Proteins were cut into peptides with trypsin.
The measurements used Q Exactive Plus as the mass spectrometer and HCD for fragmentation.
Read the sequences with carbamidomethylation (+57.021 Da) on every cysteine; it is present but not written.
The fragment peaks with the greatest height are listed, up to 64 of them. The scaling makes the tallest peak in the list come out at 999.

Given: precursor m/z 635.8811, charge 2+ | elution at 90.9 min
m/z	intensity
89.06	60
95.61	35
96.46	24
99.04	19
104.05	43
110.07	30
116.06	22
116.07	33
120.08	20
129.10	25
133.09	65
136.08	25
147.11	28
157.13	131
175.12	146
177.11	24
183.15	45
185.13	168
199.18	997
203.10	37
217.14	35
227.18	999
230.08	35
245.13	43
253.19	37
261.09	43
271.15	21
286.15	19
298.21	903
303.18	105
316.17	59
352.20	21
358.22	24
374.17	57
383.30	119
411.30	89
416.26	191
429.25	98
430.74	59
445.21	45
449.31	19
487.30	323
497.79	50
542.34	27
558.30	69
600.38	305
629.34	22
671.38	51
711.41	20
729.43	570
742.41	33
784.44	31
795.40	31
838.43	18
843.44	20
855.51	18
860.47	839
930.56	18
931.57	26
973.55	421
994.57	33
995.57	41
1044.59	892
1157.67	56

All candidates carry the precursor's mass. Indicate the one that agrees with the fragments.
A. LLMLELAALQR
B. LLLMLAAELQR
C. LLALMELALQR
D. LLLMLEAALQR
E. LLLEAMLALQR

C (LLALMELALQR). b and y ions matched in the spectrum: 9 for A, 7 for B, 17 for C, 8 for D and 10 for E.

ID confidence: 99%
Labelled peaks: 175.12 = y1 | 303.18 = y2 | 416.26 = y3 | 487.30 = y4 | 600.38 = y5 | 729.43 = y6 | 860.47 = y7 | 430.74 = y7^2+ | 973.55 = y8 | 1044.59 = y9 | 1157.67 = y10 | 227.18 = b2 | 298.21 = b3 | 411.30 = b4 | 542.34 = b5 | 671.38 = b6 | 855.51 = b8 | 286.15 = y2-NH3 | 711.41 = y6-H2O | 843.44 = y7-NH3 | 199.18 = a2 | 383.30 = a4 | 157.13 = LA-CO internal | 185.13 = LA internal | 217.14 = LM-CO internal | 245.13 = LM internal | 261.09 = ME internal | 316.17 = ALM internal | 374.17 = LME internal | 429.25 = LALM internal | 445.21 = ALME internal | 104.05 = imm(M)